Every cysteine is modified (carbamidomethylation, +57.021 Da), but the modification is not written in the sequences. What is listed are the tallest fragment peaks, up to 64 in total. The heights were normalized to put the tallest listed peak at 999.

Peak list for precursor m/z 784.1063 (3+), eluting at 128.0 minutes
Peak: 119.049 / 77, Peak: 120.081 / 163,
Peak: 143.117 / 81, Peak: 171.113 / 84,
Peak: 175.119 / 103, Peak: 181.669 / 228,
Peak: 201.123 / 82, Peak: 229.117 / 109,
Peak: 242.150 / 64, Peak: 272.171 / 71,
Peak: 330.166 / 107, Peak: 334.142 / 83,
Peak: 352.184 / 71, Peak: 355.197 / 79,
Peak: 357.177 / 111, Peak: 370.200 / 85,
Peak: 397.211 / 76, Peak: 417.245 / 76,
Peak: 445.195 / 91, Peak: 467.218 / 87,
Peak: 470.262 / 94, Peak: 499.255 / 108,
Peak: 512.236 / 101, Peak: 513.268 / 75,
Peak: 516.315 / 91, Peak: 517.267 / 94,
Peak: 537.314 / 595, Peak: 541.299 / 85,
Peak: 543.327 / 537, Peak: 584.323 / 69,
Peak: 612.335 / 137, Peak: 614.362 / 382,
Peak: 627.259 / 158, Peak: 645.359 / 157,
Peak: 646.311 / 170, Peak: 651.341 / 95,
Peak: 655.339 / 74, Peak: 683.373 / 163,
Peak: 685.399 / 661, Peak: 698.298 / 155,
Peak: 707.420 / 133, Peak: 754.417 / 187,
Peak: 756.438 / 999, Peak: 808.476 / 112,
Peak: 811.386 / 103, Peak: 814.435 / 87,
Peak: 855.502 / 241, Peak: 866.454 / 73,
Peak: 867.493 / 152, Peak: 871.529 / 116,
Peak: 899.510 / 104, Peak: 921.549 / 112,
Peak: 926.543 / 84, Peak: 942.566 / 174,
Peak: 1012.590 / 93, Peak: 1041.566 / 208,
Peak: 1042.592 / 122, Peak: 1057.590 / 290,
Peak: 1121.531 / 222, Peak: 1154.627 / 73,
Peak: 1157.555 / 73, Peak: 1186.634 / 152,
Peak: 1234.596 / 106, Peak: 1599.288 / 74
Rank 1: VAADIAAAALLDTLDAVAAAPVTAR (secure)
Mods: none | Formula: C103H176N28O34 | Precursor error: +2.8 ppm | Cleavages seen: 17 of 24 | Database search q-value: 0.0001 | Protein's organism: Mycobacterium tuberculosis | Neutral mass: 2349.297 Da | Stretches of unproven order: V1-A2, L11-L14, P21-A24
Labelled peaks: 756.438 (y(8)) | 685.399 (y(7)) | 543.327 (y(5)) | 614.362 (y(6)) | 855.502 (y(9)) | 1041.566 (y(11)) | 754.417 (b(9)) | 683.373 (b(8)) | 867.493 (b(10)) | 612.335 (b(7)) | 357.177 (b(4)) | 229.117 (internal-DI) | 330.166 (internal-LDT) | 175.119 (y(1)) | 470.262 (b(5)) | 445.195 (internal-DTLD) | 541.299 (b(6)) | 926.543 (y(10)) | 171.113 (b(2)) | 201.123 (internal-VT) | 143.117 (a(2)) | 242.150 (b(3))

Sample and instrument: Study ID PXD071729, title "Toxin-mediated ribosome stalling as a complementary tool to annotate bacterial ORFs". This one is from Mycobacterium tuberculosis H37Rv. Proteolysis was carried out with trypsin. Data were collected on Orbitrap Eclipse.